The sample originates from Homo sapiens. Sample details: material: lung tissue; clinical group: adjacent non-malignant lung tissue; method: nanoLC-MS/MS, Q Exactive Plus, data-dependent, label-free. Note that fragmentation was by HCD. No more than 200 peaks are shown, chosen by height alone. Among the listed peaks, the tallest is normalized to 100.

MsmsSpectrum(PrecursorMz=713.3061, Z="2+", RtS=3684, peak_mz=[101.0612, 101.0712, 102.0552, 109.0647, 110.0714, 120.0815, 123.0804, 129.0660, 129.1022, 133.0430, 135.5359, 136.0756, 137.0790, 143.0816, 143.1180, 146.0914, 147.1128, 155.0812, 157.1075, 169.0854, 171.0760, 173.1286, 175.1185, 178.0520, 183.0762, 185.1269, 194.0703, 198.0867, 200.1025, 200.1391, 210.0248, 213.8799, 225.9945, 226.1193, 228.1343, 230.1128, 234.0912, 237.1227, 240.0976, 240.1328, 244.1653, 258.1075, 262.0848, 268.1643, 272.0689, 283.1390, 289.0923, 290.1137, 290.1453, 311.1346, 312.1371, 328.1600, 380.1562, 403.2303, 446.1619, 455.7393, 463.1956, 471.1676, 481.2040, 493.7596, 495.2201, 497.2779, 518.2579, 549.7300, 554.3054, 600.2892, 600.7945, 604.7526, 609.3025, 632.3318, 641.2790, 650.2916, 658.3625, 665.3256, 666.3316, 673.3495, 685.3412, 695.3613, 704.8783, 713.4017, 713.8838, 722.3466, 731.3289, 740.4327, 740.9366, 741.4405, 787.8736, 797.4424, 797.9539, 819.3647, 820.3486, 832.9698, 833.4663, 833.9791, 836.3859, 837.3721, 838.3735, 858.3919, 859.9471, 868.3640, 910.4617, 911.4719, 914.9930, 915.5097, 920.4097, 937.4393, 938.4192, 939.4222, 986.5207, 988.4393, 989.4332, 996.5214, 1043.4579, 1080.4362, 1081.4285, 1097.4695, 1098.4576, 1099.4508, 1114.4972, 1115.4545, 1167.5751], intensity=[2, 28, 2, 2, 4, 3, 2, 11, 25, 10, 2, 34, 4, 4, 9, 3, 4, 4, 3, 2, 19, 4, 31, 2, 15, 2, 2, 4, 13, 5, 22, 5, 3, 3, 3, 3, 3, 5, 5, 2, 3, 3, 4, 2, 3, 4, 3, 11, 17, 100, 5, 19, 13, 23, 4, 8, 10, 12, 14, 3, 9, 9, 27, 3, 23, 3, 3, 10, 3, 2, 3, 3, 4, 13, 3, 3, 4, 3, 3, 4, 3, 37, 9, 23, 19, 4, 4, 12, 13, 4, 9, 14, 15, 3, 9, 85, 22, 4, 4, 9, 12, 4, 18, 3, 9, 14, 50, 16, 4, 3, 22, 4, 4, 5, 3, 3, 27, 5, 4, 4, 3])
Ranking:
- QAQC(cam)TN(deam)GFDLDR, probability 99%
Modified residues: carbamidomethylation on C4 and deamidation on N6 | Chemical formula: C57H88N18O23S | Monoisotopic mass: 1424.5990 Da | Precursor mass error: -1.0 ppm | Backbone bonds with an ion: 10 of 11 | From protein: Fibulin-5 (FBLN5, Q9UBX5) | Order taken from the database: Q1-A2
What each peak is: a1 (101.0712), imm F (120.0815), imm C(cam) (133.0430), y1-18 (157.1075), y1 (175.1185), b2-17 (183.0762), b2 (200.1025), int. C(cam)T-28 (234.0912), int. C(cam)T (262.0848), y2 (290.1453), b3-17 (311.1346), b3-17 13C (312.1371), b3 (328.1600), y3 (403.2303), b4-17 (471.1676), y4 (518.2579), y9^2+ (549.7300), y10-18^2+ (604.7526), y5 (665.3256), y5 13C (666.3316), y6 (722.3466), y7-18 (819.3647), y7-17 (820.3486), y7 (837.3721), y7 13C (838.3735), y8-18 (920.4097), y8 (938.4192), y8 13C (939.4222), y9-18 (1080.4362), y9 (1098.4576)